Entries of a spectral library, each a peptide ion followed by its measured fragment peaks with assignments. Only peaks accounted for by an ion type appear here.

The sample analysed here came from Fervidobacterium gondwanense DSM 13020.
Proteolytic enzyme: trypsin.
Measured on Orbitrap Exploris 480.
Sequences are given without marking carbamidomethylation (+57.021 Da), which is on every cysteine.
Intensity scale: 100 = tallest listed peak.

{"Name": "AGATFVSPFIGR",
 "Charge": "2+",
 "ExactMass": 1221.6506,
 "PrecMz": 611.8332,
 "mass": [129.066, 589.349, 676.378, 775.446, 922.514],
 "I": [18.2, 22.0, 100.0, 65.6, 31.6],
 "ann": ["b2", "y5", "y6", "y7", "y8"]}
Reliability: high